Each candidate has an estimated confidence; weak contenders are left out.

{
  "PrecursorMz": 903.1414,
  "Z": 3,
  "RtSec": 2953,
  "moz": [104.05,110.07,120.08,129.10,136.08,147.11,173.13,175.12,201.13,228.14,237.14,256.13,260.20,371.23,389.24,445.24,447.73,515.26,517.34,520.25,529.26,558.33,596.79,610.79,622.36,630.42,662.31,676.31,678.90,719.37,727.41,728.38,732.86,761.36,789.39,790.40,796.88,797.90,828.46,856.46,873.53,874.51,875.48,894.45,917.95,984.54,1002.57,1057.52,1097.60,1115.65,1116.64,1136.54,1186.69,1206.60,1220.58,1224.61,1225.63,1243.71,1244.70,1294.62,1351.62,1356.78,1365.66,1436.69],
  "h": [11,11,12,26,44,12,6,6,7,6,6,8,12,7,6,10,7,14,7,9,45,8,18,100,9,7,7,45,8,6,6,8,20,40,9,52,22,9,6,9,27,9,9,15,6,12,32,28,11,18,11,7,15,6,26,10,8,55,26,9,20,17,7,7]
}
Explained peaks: 147.11 -> y1 +K; 260.20 -> y2 +I; 389.24 -> y3 +E; 517.34 -> y4 +K; 630.42 -> y5 +L; 873.53 -> y7 +GW; 1002.57 -> y8 +E; 1115.65 -> y9 +I; 558.33 -> y9^2; 1186.69 -> y10 +A; 1243.71 -> y11 +G; 622.36 -> y11^2; 1356.78 -> y12 +L; 678.90 -> y12^2; 237.14 -> b2 +HV; 894.45 -> b8; 447.73 -> b8^2; 1057.52 -> b9 +Y; 529.26 -> b9^2; 1220.58 -> b10 +Y; 610.79 -> b10^2; 1351.62 -> b11 +M; 676.31 -> b11^2; 732.86 -> b12^2 +L; 761.36 -> b13^2 +G; 796.88 -> b14^2 +A; 917.95 -> b16^2 +IE; 1224.61 -> b21^2; 129.10 -> y1-18; 371.23 -> y3-18; 520.25 -> b9-18^2; 104.05 -> Imm-M; 110.07 -> Imm-H; 136.08 -> Imm-Y
Peptide call: HVARAEETYYMLGAIEGWLKEIK
Chance of being right: 0.99
Error: +6.8 ppm
Matched intensity: 70%
Backbone bonds with an ion: 15 of 22
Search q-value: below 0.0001
Observed mass: 2706.402 Da
Residues the ladder does not order: H1-V2, A3-T8, G17-W18

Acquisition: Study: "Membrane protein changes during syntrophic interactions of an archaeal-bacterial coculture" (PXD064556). Species listed for the study: Nitratidesulfovibrio vulgaris str. Hildenborough and Methanococcus maripaludis S2. Conditions of this sample: material: whole cells; medium: CCMA medium, anaerobic, 37 °C; time: stationary phase. The peptides come from proteins digested with trypsin. The spectra come from Orbitrap Exploris 480, and fragmentation was by HCD.